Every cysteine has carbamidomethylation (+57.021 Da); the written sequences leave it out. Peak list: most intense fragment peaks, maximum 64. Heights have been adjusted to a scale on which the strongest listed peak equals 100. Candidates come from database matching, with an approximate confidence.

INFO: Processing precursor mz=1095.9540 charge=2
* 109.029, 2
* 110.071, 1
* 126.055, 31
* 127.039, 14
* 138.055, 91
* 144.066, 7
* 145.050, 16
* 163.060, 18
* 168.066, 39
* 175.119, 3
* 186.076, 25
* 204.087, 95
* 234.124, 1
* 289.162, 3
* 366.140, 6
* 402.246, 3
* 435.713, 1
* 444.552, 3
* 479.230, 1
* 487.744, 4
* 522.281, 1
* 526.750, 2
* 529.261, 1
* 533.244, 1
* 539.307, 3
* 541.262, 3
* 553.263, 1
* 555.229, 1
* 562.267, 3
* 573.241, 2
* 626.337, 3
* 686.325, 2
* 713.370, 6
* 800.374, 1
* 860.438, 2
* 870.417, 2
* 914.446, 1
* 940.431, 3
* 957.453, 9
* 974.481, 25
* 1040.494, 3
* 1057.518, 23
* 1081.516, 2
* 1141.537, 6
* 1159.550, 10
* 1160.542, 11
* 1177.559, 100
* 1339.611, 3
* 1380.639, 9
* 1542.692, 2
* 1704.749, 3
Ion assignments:
175.119: y1 +R
289.162: y2 +N
402.246: y3 +I
539.307: y4 +H
626.337: y5 +S
713.370: y6 +S
860.438: y7 +F
573.241: b5
686.325: b6 +I
800.374: b7 +N
522.281: y4-NH3
555.229: b5-H2O
234.124: a2
138.055: ox HexNAc fragment
144.066: ox HexNAc fragment
168.066: ox HexNAc-2H2O
186.076: ox HexNAc-H2O
204.087: ox HexNAc
366.140: ox HexHexNAc
487.744: Y0++
974.481: Y0
1177.559: Y1
1380.639: Y2
1542.692: Y3
1704.749: Y4
110.071: immonium H
Putative peptide: N[Glycan:HexNAc2Hex5]FSSHINR
Assignment confidence: highly likely, 90%
Not ruled out: n/a
Mods: an N-glycan of composition HexNAc2Hex5 on N1; Formula: C87H139N17O48; Theoretical neutral mass: 2189.8958 Da; Intensity explained: 72%; Species: Mus musculus; Residues whose order the peaks leave open: none

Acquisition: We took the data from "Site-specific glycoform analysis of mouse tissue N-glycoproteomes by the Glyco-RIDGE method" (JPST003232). Sample from Mus musculus. Recorded for this sample: material: spleen. Proteins were cut into peptides with trypsin. Acquisition instrument: LTQ Orbitrap Velos.